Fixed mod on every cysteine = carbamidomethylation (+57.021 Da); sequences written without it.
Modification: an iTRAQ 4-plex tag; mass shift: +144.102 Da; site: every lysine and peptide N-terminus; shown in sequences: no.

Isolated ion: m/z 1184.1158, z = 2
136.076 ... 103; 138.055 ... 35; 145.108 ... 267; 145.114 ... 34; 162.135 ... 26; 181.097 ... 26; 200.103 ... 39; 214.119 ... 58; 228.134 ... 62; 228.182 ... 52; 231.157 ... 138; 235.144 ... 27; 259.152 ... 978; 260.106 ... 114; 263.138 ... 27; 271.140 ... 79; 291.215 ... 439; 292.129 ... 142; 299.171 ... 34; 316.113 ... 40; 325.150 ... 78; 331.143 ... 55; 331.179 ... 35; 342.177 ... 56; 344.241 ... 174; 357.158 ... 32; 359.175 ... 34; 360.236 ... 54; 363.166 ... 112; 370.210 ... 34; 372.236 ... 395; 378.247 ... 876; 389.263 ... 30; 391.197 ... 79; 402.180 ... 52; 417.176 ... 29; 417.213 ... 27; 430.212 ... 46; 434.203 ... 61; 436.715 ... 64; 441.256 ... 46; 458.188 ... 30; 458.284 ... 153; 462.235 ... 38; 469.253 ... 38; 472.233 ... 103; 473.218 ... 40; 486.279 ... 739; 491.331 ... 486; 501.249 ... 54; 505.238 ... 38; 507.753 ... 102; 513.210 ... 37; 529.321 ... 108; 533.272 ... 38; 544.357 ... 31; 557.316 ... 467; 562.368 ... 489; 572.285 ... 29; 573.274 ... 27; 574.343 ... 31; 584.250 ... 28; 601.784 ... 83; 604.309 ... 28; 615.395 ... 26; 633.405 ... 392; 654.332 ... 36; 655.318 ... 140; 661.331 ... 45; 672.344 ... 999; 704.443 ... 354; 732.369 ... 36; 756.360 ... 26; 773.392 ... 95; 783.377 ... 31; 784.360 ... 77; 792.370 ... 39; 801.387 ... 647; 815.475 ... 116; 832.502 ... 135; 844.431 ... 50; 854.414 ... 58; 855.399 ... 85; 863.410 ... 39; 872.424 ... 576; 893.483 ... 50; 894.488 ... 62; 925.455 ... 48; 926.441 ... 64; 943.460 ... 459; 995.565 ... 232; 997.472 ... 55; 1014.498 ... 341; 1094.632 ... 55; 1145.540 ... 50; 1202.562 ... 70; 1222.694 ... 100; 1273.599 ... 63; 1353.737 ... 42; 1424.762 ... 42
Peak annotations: 136.08 -> immonium Y | 145.11 -> tag ion | 200.10 -> QA internal | 214.12 -> AAA internal | 228.13 -> IN internal | 231.16 -> a1 | 235.14 -> VY-CO internal | 259.15 -> b1 | 260.11 -> AMG internal | 263.14 -> VY internal | 271.14 -> QAA internal | 291.22 -> y1 | 292.13 -> YQ internal | 299.17 -> INA internal | 316.11 -> ADE internal | 331.14 -> AAMG internal | 342.18 -> QAAA internal | 344.24 -> a2 | 359.18 -> MGAV internal | 360.24 -> y2-H2O | 363.17 -> YQA internal | 372.24 -> b2 | 378.25 -> y2 | 391.20 -> VYQ internal | 434.20 -> YQAA internal | 458.28 -> a3 | 462.24 -> AVYQ internal | 469.25 -> b3-NH3 | 486.28 -> b3 | 491.33 -> y3 | 529.32 -> a4 | 544.36 -> y4-H2O | 557.32 -> b4 | 562.37 -> y4 | 615.40 -> y5-H2O | 633.41 -> y5 | 654.33 -> b5-H2O | 655.32 -> b5-NH3 | 672.34 -> b5 | 704.44 -> y6 | 773.39 -> a6 | 783.38 -> b6-H2O | 784.36 -> b6-NH3 | 801.39 -> b6 | 815.48 -> y7-NH3 | 832.50 -> y7 | 844.43 -> a7 | 854.41 -> b7-H2O | 855.40 -> b7-NH3 | 872.42 -> b7 | 925.46 -> b8-H2O | 926.44 -> b8-NH3 | 943.46 -> b8 | 995.57 -> y8 | 997.47 -> b9-NH3 | 1014.50 -> b9 | 1094.63 -> y9 | 1145.54 -> b10 | 1202.56 -> b11 | 1222.69 -> y11 | 1273.60 -> b12 | 1353.74 -> y12 | 1424.76 -> y13
Putative peptide: NINADEAAAMGAVYQAAALSK
Certainty: 99%
Molecular formula: C96[13C]6H167N27[15N]2O33S
Theoretical neutral mass: 2366.2144 Da
Matched intensity: 89%
Backbone bonds with an ion: 20 of 20
Protein: Hypoxia up-regulated protein 1 (Hyou1, Q9JKR6)
Measured neutral mass: 2366.217 Da
Residues whose order the peaks leave open: none

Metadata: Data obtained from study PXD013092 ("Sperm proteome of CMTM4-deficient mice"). Material from Mus musculus was analysed. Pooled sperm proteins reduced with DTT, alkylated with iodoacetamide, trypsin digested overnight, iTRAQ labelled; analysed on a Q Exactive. Recorded for this sample: material: sperm; itraq mix: Cmtm4 knockout and wild type. Proteins were proteolysed with trypsin. Measurements were performed with Q Exactive as the instrument.